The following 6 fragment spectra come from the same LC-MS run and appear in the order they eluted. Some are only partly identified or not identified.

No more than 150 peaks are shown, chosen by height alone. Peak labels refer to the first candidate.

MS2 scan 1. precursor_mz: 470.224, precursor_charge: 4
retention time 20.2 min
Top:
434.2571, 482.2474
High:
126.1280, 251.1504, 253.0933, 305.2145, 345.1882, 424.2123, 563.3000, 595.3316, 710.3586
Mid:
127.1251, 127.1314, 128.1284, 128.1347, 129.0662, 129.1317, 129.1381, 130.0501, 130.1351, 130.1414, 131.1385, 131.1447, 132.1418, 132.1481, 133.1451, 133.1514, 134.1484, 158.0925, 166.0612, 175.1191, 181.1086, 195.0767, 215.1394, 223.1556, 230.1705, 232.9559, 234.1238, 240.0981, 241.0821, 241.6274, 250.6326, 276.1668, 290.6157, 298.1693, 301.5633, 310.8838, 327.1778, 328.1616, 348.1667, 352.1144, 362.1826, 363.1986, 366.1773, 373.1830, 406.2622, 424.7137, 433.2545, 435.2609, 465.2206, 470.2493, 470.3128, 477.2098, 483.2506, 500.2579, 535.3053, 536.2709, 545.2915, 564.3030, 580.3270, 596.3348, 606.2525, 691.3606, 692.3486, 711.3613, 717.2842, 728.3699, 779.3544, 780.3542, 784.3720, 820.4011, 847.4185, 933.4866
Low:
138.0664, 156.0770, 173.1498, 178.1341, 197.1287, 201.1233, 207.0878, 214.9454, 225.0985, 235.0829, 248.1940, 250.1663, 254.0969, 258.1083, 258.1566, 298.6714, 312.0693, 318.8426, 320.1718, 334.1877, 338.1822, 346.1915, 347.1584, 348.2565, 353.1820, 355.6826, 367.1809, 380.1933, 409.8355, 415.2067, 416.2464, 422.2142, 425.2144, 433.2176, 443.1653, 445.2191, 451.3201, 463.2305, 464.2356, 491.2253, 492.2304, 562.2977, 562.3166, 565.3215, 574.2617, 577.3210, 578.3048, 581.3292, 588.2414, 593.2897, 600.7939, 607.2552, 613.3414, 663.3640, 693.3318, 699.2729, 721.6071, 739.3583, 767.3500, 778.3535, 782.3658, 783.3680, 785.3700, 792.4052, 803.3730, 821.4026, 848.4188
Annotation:
m/z 434.2571: b(1)
m/z 482.2474: y(4)-H3PO4
m/z 595.3316: y(5)-H3PO4
m/z 710.3586: y(6)-H3PO4
m/z 345.1882: y(3)-H3PO4
m/z 253.0933: HD internal
m/z 305.2145: intact tag
m/z 563.3000: b(2)
m/z 251.1504: LH internal
m/z 126.1280: tag reporter
m/z 424.2123: y(7)-H3PO4++
m/z 406.2622: a(1)
m/z 276.1668: y(2)
m/z 131.1447: tag reporter
m/z 175.1191: y(1)
m/z 241.6274: y(4)-H3PO4++
m/z 366.1773: LHD internal
m/z 127.1314: tag reporter
m/z 130.1414: tag reporter
m/z 127.1251: tag reporter
m/z 132.1418: tag reporter
m/z 129.1381: tag reporter
m/z 132.1481: tag reporter
m/z 128.1347: tag reporter
m/z 130.1351: tag reporter
m/z 129.1317: tag reporter
m/z 131.1385: tag reporter
m/z 820.4011: b(4)
m/z 128.1284: tag reporter
m/z 133.1451: tag reporter
m/z 711.3613: y(6)-H3PO4 M+1
m/z 691.3606: b(3)
m/z 133.1514: tag reporter
m/z 134.1484: tag reporter
m/z 596.3348: y(5)-H3PO4 M+1
m/z 290.6157: y(4)++
m/z 535.3053: a(2)
m/z 240.0981: EQ-H2O internal
m/z 424.7137: y(7)-H3PO4++ M+1
m/z 435.2609: b(1) M+1
m/z 847.4185: y(7)-H3PO4
m/z 483.2506: y(4)-H3PO4 M+1
m/z 362.1826: ELH-H2O internal
m/z 564.3030: b(2) M+1
m/z 223.1556: LH-CO internal
m/z 158.0925: y(1)-NH3
m/z 298.1693: y(5)-H3PO4++
m/z 545.2915: b(2)-H2O
m/z 933.4866: b(5)
m/z 355.6826: y(6)-H3PO4++
m/z 443.1653: y(3)
m/z 346.1915: y(3)-H3PO4 M+1
m/z 803.3730: b(4)-NH3
m/z 225.0985: HD-CO internal
m/z 848.4188: y(7)-H3PO4 M+1
m/z 425.2144: y(7)-H3PO4++ M+2
m/z 663.3640: a(3)
m/z 254.0969: HD internal M+1
m/z 821.4026: b(4) M+1
m/z 593.2897: b(7)++
m/z 367.1809: LHD internal M+1
m/z 792.4052: a(4)
m/z 380.1933: ELH internal
m/z 258.1566: y(2)-H2O
m/z 347.1584: y(5)++
m/z 298.6714: y(5)-H3PO4++ M+1
m/z 258.1083: EQ internal
Best hit: [+304.2071]-EEQELHDIHS[+79.9663]TR, probability 0.95; else [+304.2071]-EEQELHDIHST[+79.9663]R, probability 0.05
These differ only in where the modification sits.
Molecular formula: C69[13C]7H122N21[15N]2O30P

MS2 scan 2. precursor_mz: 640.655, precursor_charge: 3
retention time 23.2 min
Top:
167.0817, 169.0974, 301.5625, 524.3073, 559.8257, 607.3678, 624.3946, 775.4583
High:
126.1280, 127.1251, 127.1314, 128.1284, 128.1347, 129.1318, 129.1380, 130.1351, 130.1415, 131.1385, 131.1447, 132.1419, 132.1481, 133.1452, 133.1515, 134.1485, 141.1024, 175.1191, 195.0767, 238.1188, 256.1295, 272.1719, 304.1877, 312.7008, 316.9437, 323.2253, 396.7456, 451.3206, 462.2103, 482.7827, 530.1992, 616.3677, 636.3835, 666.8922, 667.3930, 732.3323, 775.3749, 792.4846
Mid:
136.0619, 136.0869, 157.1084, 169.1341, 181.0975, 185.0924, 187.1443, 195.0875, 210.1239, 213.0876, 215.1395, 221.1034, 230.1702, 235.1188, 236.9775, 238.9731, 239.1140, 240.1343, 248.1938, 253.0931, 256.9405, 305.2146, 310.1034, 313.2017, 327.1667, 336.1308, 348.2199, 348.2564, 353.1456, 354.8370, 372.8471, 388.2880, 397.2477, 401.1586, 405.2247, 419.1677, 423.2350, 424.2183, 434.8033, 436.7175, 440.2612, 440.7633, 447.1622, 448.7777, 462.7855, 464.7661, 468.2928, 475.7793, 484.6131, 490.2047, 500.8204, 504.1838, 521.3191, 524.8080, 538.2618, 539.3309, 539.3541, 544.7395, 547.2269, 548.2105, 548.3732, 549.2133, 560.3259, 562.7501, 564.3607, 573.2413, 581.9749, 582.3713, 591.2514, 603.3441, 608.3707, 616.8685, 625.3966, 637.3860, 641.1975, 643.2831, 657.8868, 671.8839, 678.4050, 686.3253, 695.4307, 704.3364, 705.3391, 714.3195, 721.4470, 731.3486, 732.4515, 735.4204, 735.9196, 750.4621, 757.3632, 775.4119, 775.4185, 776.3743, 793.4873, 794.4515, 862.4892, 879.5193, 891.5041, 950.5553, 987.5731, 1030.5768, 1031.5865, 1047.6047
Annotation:
m/z 775.4583: b(4)-NH3
m/z 792.4846: b(4)
m/z 133.1452: tag reporter
m/z 131.1385: tag reporter
m/z 129.1380: tag reporter
m/z 128.1347: tag reporter
m/z 130.1351: tag reporter
m/z 132.1419: tag reporter
m/z 130.1415: tag reporter
m/z 126.1280: tag reporter
m/z 131.1447: tag reporter
m/z 133.1515: tag reporter
m/z 128.1284: tag reporter
m/z 127.1251: tag reporter
m/z 396.7456: b(4)++
m/z 636.3835: b(3)
m/z 127.1314: tag reporter
m/z 129.1318: tag reporter
m/z 132.1481: tag reporter
m/z 175.1191: y(1)
m/z 134.1485: tag reporter
m/z 440.2612: b(5)++
m/z 793.4873: b(4) M+1
m/z 440.7633: b(5)++ M+1
m/z 862.4892: b(5)-NH3
m/z 475.7793: b(6)++
m/z 397.2477: b(4)++ M+1
m/z 879.5193: b(5)
m/z 950.5553: b(6)
m/z 637.3860: b(3) M+1
Best hit: [+304.2071]-LSMRSAAS[+79.9663]QPQGFR, probability 0.90
Molecular formula: C72[13C]7H132N23[15N]2O26PS

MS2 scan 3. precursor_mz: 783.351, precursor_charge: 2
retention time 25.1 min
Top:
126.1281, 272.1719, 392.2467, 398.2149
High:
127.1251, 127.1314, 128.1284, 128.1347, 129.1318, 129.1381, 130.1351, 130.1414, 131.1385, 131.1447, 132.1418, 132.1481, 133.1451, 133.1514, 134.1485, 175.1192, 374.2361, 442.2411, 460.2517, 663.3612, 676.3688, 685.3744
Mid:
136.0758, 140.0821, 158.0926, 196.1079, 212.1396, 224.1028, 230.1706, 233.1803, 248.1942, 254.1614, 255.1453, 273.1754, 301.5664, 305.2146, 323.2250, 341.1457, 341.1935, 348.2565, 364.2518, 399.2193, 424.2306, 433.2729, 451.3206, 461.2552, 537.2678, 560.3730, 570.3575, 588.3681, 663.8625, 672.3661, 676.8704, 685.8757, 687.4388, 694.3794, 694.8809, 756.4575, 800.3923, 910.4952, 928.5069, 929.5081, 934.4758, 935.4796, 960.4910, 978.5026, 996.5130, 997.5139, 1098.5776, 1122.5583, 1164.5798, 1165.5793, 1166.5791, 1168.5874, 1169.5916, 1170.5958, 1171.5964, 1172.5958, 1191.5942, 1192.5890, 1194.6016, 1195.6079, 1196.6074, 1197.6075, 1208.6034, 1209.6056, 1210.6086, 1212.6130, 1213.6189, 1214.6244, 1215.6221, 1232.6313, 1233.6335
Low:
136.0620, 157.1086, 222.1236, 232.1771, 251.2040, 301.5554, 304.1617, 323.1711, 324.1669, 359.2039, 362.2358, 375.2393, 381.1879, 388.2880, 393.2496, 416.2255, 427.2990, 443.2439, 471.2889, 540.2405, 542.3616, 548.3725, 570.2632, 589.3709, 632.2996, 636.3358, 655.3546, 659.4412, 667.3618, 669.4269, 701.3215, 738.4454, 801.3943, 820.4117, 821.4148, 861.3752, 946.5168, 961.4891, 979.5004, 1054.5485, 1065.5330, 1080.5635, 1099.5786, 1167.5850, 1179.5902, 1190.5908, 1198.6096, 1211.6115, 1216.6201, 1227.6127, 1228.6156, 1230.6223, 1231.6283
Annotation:
m/z 272.1719: y(2)
m/z 126.1281: tag reporter
m/z 128.1284: tag reporter
m/z 129.1318: tag reporter
m/z 134.1485: tag reporter
m/z 132.1418: tag reporter
m/z 130.1351: tag reporter
m/z 175.1192: y(1)
m/z 133.1451: tag reporter
m/z 132.1481: tag reporter
m/z 129.1381: tag reporter
m/z 131.1447: tag reporter
m/z 128.1347: tag reporter
m/z 130.1414: tag reporter
m/z 133.1514: tag reporter
m/z 131.1385: tag reporter
m/z 127.1314: tag reporter
m/z 127.1251: tag reporter
m/z 442.2411: y(4)-H3PO4
m/z 255.1453: y(2)-NH3
m/z 996.5130: y(10)-H3PO4
m/z 928.5069: b(7)-H3PO4
m/z 305.2146: intact tag
m/z 341.1935: y(3)-H3PO4
m/z 997.5139: y(10)-H3PO4 M+1
m/z 254.1614: y(2)-H2O
m/z 800.3923: y(8)-H3PO4
m/z 158.0926: y(1)-NH3
m/z 570.3575: b(3)-H3PO4
m/z 273.1754: y(2) M+1
m/z 929.5081: b(7)-H3PO4 M+1
m/z 756.4575: b(5)-H3PO4
m/z 701.3215: y(7)-H3PO4
m/z 801.3943: y(8)-H3PO4 M+1
m/z 471.2889: b(2)-H3PO4
m/z 157.1086: y(1)-H2O
m/z 669.4269: b(4)-H3PO4
m/z 443.2439: y(4)-H3PO4 M+1
Best hit: [+304.2071]-S[+79.9663]PVVSGDTS[+79.9663]PR, probability 0.65; else [+304.2071]-S[+79.9663]PVVS[+79.9663]GDTSPR, probability 0.20; else [+304.2071]-S[+79.9663]PVVSGDT[+79.9663]SPR, probability 0.10
These differ only in where the modification sits.

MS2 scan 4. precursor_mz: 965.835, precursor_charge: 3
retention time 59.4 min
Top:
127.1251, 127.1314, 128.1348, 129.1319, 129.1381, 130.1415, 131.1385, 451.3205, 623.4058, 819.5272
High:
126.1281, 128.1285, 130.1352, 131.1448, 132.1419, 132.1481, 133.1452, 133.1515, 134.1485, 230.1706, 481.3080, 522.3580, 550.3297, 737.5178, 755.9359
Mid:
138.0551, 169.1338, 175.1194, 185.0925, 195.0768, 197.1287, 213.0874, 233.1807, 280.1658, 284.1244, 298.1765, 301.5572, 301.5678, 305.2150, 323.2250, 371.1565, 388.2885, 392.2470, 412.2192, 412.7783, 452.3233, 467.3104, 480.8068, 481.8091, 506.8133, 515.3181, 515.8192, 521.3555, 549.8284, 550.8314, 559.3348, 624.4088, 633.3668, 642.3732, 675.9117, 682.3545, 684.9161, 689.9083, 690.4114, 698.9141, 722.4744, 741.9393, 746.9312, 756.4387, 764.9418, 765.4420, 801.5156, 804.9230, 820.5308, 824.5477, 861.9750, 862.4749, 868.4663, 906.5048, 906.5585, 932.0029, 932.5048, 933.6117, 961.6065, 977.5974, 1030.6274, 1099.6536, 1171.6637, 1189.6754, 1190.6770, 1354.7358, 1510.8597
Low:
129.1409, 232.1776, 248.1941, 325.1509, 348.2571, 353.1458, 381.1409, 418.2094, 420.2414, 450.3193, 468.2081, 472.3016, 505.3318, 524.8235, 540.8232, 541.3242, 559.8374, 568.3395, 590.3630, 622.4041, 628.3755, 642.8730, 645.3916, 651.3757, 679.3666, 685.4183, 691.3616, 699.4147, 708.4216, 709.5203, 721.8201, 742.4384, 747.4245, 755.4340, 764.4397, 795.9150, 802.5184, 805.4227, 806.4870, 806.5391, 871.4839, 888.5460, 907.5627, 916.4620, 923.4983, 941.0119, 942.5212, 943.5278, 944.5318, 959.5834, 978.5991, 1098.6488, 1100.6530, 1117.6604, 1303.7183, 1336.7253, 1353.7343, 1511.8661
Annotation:
m/z 130.1415: tag reporter
m/z 129.1381: tag reporter
m/z 451.3205: y(1)
m/z 128.1348: tag reporter
m/z 819.5272: y(5)
m/z 127.1314: tag reporter
m/z 131.1385: tag reporter
m/z 623.4058: y(3)
m/z 127.1251: tag reporter
m/z 129.1319: tag reporter
m/z 131.1448: tag reporter
m/z 128.1285: tag reporter
m/z 134.1485: tag reporter
m/z 522.3580: y(2)
m/z 132.1481: tag reporter
m/z 132.1419: tag reporter
m/z 130.1352: tag reporter
m/z 133.1452: tag reporter
m/z 133.1515: tag reporter
m/z 126.1281: tag reporter
m/z 737.5178: b(1)
m/z 481.3080: b(3)++
m/z 977.5974: y(7)
m/z 1189.6754: y(9)
m/z 305.2150: intact tag
m/z 820.5308: y(5) M+1
m/z 559.3348: b(5)-H3PO4++
m/z 906.5585: y(6)
m/z 515.8192: b(4)-H3PO4++
m/z 722.4744: y(4)
m/z 481.8091: b(3)++ M+1
m/z 961.6065: b(3)
m/z 371.1565: PDAS internal
m/z 1190.6770: y(9) M+1
m/z 185.0925: SP internal
m/z 169.1338: PV-CO internal
m/z 801.5156: y(5)-H2O
m/z 213.0874: PD internal
m/z 1171.6637: y(9)-H2O
m/z 284.1244: PDA internal
m/z 804.9230: b(9)-H3PO4++
m/z 933.6117: a(3)
m/z 824.5477: b(2)
m/z 1030.6274: b(4)-H3PO4
m/z 624.4088: y(3) M+1
m/z 298.1765: PVT internal
m/z 197.1287: PV internal
m/z 452.3233: y(1) M+1
m/z 412.7783: b(2)++
m/z 280.1658: PVT-H2O internal
m/z 1303.7183: y(10)
m/z 802.5184: y(5)-H2O M+1
m/z 472.3016: b(3)-H2O++
m/z 907.5627: y(6) M+1
m/z 806.5391: b(2)-H2O
m/z 978.5991: y(7) M+1
m/z 691.3616: b(7)-H3PO4++
m/z 505.3318: y(2)-NH3
m/z 129.1409: tag reporter
m/z 805.4227: b(9)-H3PO4++ M+1
m/z 888.5460: y(6)-H2O
m/z 559.8374: b(5)-H3PO4++ M+1
m/z 709.5203: a(1)
m/z 959.5834: y(7)-H2O
m/z 1117.6604: b(5)-H3PO4
m/z 468.2081: PDASP internal
Best hit: [+304.2071]-K[+304.2071]SHS[+79.9663]SPS[+79.9663]LNPDASPVTAK[+304.2071], probability 0.90; else [+304.2071]-K[+304.2071]SHSS[+79.9663]PS[+79.9663]LNPDASPVTAK[+304.2071], probability 0.05
These differ only in where the modification sits.
Molecular formula: C101[13C]21H204N26[15N]6O43P2

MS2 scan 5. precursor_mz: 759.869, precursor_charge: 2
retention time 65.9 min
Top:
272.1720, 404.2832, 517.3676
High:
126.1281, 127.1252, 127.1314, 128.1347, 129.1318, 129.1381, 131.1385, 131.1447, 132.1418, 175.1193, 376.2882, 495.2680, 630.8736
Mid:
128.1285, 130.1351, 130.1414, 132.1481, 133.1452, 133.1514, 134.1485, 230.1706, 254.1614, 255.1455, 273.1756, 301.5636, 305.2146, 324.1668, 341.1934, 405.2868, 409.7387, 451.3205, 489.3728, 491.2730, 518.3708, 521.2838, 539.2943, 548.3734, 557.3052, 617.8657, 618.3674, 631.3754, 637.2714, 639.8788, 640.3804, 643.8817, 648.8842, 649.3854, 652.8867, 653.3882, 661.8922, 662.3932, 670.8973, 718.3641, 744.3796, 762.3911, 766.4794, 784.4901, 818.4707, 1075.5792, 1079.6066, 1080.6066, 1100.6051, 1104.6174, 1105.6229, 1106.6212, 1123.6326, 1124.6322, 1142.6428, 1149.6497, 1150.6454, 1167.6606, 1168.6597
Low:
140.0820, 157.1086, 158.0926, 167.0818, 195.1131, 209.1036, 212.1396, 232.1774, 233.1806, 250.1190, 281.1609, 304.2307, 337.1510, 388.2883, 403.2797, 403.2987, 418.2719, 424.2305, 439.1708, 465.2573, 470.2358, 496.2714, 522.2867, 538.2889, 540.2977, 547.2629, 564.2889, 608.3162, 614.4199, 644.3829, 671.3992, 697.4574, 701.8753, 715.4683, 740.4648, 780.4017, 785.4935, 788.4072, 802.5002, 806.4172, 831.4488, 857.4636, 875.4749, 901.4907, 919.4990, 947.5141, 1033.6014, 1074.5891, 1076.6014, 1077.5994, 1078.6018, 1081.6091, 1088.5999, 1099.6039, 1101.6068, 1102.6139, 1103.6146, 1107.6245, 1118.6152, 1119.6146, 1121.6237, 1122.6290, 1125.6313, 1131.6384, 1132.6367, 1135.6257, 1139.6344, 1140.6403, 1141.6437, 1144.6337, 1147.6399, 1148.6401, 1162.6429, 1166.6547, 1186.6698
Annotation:
m/z 404.2832: b(1)
m/z 272.1720: y(2)
m/z 517.3676: b(2)
m/z 127.1314: tag reporter
m/z 127.1252: tag reporter
m/z 376.2882: a(1)
m/z 126.1281: tag reporter
m/z 175.1193: y(1)
m/z 131.1385: tag reporter
m/z 128.1347: tag reporter
m/z 129.1381: tag reporter
m/z 129.1318: tag reporter
m/z 132.1418: tag reporter
m/z 131.1447: tag reporter
m/z 133.1452: tag reporter
m/z 130.1414: tag reporter
m/z 539.2943: y(5)-H3PO4
m/z 128.1285: tag reporter
m/z 130.1351: tag reporter
m/z 305.2146: intact tag
m/z 784.4901: b(5)-H3PO4
m/z 133.1514: tag reporter
m/z 132.1481: tag reporter
m/z 341.1934: y(3)-H3PO4
m/z 134.1485: tag reporter
m/z 255.1455: y(2)-NH3
m/z 273.1756: y(2) M+1
m/z 405.2868: b(1) M+1
m/z 637.2714: y(5)
m/z 518.3708: b(2) M+1
m/z 254.1614: y(2)-H2O
m/z 489.3728: a(2)
m/z 158.0926: y(1)-NH3
m/z 715.4683: b(4)
m/z 785.4935: b(5)-H3PO4 M+1
m/z 157.1086: y(1)-H2O
m/z 540.2977: y(5)-H3PO4 M+1
m/z 439.1708: y(3)
m/z 614.4199: b(3)
m/z 697.4574: b(4)-H2O
Best hit: [+304.2071]-VLPTS[+79.9663]PTS[+79.9663]PR, probability 0.98
Molecular formula: C54[13C]7H106N14[15N]2O24P2

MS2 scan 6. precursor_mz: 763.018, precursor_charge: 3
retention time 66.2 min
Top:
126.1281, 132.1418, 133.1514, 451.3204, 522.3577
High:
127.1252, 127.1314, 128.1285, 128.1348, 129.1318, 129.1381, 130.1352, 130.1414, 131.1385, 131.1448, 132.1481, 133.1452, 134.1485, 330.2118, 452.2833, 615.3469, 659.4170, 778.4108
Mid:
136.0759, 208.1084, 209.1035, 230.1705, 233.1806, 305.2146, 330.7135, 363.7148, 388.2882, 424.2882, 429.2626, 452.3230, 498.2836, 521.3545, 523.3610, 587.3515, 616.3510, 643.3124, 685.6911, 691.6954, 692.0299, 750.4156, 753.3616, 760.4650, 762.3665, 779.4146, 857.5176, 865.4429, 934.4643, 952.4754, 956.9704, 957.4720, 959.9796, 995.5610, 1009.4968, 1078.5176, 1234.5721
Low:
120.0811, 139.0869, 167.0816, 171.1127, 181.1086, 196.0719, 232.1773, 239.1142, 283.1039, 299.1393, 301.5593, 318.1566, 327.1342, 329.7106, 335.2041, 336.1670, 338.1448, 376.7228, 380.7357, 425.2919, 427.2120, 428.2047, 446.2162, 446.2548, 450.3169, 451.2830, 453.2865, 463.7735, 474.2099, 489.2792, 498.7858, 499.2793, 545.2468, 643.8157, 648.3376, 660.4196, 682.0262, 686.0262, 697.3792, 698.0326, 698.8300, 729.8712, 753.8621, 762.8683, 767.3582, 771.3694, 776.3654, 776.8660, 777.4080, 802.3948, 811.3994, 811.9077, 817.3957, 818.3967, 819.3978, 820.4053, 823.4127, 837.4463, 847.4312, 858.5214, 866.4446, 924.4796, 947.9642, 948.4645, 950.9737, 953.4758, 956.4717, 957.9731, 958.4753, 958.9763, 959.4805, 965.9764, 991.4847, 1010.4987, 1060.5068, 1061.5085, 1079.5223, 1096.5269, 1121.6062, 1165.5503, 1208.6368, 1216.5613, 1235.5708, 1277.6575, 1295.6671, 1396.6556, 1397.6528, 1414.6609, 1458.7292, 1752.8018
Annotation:
m/z 522.3577: y(2)
m/z 451.3204: y(1)
m/z 133.1514: tag reporter
m/z 126.1281: tag reporter
m/z 132.1418: tag reporter
m/z 133.1452: tag reporter
m/z 131.1448: tag reporter
m/z 132.1481: tag reporter
m/z 452.2833: b(1)
m/z 131.1385: tag reporter
m/z 134.1485: tag reporter
m/z 130.1414: tag reporter
m/z 330.2118: y(3)++
m/z 615.3469: b(2)
m/z 129.1381: tag reporter
m/z 128.1285: tag reporter
m/z 130.1352: tag reporter
m/z 778.4108: b(3)
m/z 127.1314: tag reporter
m/z 128.1348: tag reporter
m/z 127.1252: tag reporter
m/z 659.4170: y(3)
m/z 129.1318: tag reporter
m/z 305.2146: intact tag
m/z 424.2882: a(1)
m/z 865.4429: b(4)
m/z 136.0759: imm. Y
m/z 750.4156: a(3)
m/z 760.4650: y(4)
m/z 523.3610: y(2) M+1
m/z 429.2626: y(5)++
m/z 857.5176: y(5)
m/z 209.1035: HA internal
m/z 587.3515: a(2)
m/z 779.4146: b(3) M+1
m/z 952.4754: b(5)
m/z 452.3230: y(1) M+1
m/z 1009.4968: b(6)
m/z 330.7135: y(3)++ M+1
m/z 1078.5176: b(7)-H2O
m/z 934.4643: b(5)-H2O
m/z 616.3510: b(2) M+1
m/z 660.4196: y(3) M+1
m/z 181.1086: HA-CO internal
m/z 847.4312: b(4)-H2O
m/z 453.2865: b(1) M+1
m/z 239.1142: TH internal
m/z 866.4446: b(4) M+1
m/z 380.7357: y(4)++
m/z 991.4847: b(6)-H2O
m/z 299.1393: YY-CO internal
m/z 1079.5223: b(7)-H2O M+1
m/z 463.7735: y(6)-H3PO4++
m/z 858.5214: y(5) M+1
m/z 120.0811: imm. F
m/z 336.1670: PTH internal
m/z 924.4796: a(5)
m/z 953.4758: b(5) M+1
m/z 1096.5269: b(7)
m/z 837.4463: a(4)
m/z 1165.5503: b(8)-H3PO4
m/z 318.1566: PTH-H2O internal
m/z 327.1342: YY internal
m/z 1010.4987: b(6) M+1
m/z 425.2919: a(1) M+1
Best hit: [+304.2071]-FYYSSGSS[+79.9663]S[+79.9663]PTHAK[+304.2071], probability 0.90; else [+304.2071]-FYYSSGS[+79.9663]SS[+79.9663]PTHAK[+304.2071], probability 0.10
These differ only in where the modification sits.
Molecular formula: C84[13C]14H147N19[15N]4O35P2

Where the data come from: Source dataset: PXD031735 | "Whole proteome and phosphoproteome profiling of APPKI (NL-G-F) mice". The sample was sourced from Mus musculus. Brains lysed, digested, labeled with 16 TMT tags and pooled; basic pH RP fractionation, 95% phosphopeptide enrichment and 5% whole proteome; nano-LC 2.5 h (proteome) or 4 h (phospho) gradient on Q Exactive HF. Digestion of the proteins employed trypsin. Acquisition: HCD on Q Exactive HF.